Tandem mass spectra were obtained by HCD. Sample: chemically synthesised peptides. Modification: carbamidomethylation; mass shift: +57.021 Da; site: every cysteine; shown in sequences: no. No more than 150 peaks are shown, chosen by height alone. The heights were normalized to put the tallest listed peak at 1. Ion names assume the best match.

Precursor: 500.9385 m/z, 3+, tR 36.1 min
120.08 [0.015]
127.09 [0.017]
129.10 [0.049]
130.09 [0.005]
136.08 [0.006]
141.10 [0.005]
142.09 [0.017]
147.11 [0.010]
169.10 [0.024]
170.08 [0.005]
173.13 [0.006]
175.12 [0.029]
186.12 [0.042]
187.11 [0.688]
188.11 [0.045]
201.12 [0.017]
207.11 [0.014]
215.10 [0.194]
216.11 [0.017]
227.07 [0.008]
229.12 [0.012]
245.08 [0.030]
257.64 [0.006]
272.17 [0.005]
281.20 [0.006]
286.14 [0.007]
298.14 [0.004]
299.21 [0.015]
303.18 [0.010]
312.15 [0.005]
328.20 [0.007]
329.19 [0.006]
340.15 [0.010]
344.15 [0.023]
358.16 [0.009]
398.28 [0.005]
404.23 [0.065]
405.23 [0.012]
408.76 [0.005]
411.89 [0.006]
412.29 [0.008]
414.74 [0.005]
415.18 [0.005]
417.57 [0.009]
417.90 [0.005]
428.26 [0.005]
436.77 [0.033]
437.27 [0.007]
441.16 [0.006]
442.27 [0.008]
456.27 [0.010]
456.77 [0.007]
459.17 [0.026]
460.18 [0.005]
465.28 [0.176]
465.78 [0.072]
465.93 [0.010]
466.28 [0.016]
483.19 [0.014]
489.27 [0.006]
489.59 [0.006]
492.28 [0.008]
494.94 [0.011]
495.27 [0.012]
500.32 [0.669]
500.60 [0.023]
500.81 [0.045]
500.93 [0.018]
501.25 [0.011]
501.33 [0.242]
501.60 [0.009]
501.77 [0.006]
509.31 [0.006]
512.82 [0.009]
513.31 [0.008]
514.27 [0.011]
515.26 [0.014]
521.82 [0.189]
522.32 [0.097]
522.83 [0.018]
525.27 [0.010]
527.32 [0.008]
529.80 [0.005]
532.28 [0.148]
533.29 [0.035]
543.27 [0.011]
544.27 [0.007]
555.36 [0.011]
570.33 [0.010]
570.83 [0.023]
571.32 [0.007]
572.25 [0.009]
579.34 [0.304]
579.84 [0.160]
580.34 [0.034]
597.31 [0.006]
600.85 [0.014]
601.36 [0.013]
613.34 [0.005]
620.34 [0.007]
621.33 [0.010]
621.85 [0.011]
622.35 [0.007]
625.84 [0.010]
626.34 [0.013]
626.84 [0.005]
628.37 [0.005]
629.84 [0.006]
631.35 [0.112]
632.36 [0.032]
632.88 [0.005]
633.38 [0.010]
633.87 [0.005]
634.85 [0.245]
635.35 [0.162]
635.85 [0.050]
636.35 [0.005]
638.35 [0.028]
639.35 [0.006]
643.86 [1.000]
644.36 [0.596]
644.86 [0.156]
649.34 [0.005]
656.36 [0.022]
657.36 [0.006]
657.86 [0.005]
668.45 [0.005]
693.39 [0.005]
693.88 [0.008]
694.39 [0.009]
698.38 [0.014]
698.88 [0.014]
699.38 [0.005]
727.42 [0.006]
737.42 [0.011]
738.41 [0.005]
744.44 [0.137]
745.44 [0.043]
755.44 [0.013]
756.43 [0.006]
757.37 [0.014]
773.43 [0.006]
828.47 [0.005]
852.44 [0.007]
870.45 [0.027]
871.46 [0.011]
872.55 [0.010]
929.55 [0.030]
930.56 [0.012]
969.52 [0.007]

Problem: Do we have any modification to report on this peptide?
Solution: No modification to report.

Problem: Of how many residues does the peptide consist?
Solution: 13 residues.

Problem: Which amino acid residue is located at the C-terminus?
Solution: Arginine, symbol R.

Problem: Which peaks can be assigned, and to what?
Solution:
ion	m/z
y1+	175.12
internal-GK	186.12
a2+	187.11
a2+ iso1	188.11
internal-VE-CO	201.12
b2+	215.10
b2+ iso1	216.11
internal-ED-H2O	227.07
internal-VE	229.12
internal-ED	245.08
y4-H2O++	257.64
internal-LGK	299.21
y2+	303.18
internal-EDL-H2O	340.15
b3+	344.15
internal-EDL	358.16
internal-GKLV	398.28
y3+	404.23
y3+ iso1	405.23
internal-LGKL	412.29
internal-EDLG	415.18
y7-NH3++	428.26
y7++	436.77
y7++ iso1	437.27
b4-H2O+	441.16
y8-H2O++	456.27
y8-NH3++	456.77
b4+	459.17
b4+ iso1	460.18
y8++	465.28
y8++ iso1	465.78
y8++ iso2	466.28
precursor-H2O+++	494.94
precursor-H2O+++ iso1	495.27
y9-H2O++	512.82
y9-NH3++	513.31
y4-H2O+	514.27
y4-NH3+	515.26
y9++	521.82
y9++ iso1	522.32
y9++ iso2	522.83
y4+	532.28
y4+ iso1	533.29
y10-H2O++	570.33
y10-NH3++	570.83
y10-NH3++ iso1	571.32
y10++	579.34
y10++ iso1	579.84
y10++ iso2	580.34
y5-H2O+	613.34
y5+	631.35
y5+ iso1	632.36
y11-H2O++	634.85
y11-H2O++ iso1	635.35
y11-H2O++ iso2	635.85
y11++	643.86
y11++ iso1	644.36
y11++ iso2	644.86
y12++	693.39
y6+	744.44
y6+ iso1	745.44
b7+	757.37
b8-H2O+	852.44
b8+	870.45
b8+ iso1	871.46
y8+	929.55
y8+ iso1	930.56
b9+	969.52

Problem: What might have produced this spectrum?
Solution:
1) DVEDLGKLVQTQR (prob. 99%)

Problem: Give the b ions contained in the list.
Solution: b2, b3, b4, b7, b8 and b9.

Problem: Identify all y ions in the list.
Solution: y1, y2, y3, y4, y5, y6, y7, y8, y9, y10, y11 and y12.

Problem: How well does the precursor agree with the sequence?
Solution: Calc. m/z 500.9387, error -0.5 ppm.